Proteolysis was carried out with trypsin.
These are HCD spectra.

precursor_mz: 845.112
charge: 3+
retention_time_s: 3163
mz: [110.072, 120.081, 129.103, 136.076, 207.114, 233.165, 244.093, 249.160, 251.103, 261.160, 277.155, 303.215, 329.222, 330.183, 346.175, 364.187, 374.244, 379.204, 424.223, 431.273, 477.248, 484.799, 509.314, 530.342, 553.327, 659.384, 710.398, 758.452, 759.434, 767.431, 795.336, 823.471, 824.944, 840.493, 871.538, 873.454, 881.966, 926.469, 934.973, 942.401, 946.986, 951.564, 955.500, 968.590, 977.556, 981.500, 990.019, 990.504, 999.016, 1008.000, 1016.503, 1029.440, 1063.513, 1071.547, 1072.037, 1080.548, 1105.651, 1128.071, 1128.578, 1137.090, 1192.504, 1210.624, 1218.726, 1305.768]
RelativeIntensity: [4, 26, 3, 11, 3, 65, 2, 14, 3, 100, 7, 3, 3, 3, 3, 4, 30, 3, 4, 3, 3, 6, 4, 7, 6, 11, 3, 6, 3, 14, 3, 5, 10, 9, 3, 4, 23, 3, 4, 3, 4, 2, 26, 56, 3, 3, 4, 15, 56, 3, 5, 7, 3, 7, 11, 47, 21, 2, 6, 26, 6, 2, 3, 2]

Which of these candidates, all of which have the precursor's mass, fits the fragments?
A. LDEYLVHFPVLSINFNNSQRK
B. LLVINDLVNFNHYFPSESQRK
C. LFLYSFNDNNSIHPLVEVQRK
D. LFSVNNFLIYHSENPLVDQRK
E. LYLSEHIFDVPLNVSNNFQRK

C fits best.

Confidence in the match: 0.99
Annotated peaks: 110.072 = imm H | 120.081 = imm F | 129.103 = y1-18 | 136.076 = imm Y | 233.165 = a2 | 249.160 = int. LY-28 | 251.103 = int. YS | 261.160 = b2 | 277.155 = int. LY | 303.215 = y2 | 346.175 = int. LYS-18 | 364.187 = int. LYS | 374.244 = b3 | 424.223 = int. FLY | 431.273 = y3 | 484.799 = y8(2+) | 530.342 = y4 | 553.327 = y9(2+) | 659.384 = y5 | 758.452 = y6 | 767.431 = y13(2+) | 824.944 = y14(2+) | 871.538 = y7 | 873.454 = y15-17(2+) | 881.966 = y15(2+) | 946.986 = y16-17(2+) | 951.564 = y8-17 | 955.500 = y16(2+) | 968.590 = y8 | 990.019 = y17-18(2+) | 990.504 = y17-17(2+) | 999.016 = y17(2+) | 1071.547 = y18-18(2+) | 1072.037 = y18-17(2+) | 1080.548 = y18(2+) | 1105.651 = y9 | 1128.578 = y19-17(2+) | 1137.090 = y19(2+) | 1210.624 = y20(2+) | 1218.726 = y10 | 1305.768 = y11